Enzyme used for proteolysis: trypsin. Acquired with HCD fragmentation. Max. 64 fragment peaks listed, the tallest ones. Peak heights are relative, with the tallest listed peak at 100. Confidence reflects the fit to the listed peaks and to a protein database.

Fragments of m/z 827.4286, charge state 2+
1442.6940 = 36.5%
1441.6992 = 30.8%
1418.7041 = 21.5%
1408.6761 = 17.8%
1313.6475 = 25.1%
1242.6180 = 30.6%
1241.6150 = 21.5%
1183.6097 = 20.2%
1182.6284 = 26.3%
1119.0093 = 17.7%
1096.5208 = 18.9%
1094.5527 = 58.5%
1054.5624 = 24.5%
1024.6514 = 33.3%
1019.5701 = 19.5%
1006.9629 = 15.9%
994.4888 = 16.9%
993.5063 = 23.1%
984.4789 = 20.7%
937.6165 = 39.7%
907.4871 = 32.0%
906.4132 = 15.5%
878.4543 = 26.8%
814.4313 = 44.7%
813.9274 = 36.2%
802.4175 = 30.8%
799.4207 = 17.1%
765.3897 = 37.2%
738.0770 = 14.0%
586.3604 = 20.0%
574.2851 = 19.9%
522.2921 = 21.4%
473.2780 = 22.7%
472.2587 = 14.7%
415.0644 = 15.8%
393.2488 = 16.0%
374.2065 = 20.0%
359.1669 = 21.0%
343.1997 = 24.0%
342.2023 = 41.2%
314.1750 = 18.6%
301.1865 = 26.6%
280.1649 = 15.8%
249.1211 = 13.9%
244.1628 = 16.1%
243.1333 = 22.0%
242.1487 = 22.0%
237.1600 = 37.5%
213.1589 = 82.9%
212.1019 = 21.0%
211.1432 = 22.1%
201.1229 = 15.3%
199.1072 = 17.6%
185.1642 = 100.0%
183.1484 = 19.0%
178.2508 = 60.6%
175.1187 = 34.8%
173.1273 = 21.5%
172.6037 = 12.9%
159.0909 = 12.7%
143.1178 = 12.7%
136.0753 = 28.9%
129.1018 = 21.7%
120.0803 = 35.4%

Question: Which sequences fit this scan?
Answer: VIEAFTDLGWEFVK (confidence 0.99)

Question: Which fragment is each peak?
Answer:
mz,ion
120.0803,imm(F)
129.1018,y1-H2O
159.0909,imm(W)
185.1642,a2
213.1589,b2
342.2023,b3
393.2488,y3
522.2921,y4
765.3897,y6
993.5063,y8
1094.5527,y9
1241.6150,y10
1242.6180,y10 isotope
1408.6761,b12
1441.6992,y12
1442.6940,y12 isotope

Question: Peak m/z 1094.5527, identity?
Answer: The peak at m/z 1094.5527 comes from y9, that is, the last 9 residues (TDLGWEFVK), charge 1+.

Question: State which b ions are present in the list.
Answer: b2, b3 and b12.

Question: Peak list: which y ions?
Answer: y3, y4, y6, y8, y9, y10 and y12.

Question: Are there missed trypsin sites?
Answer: There are none.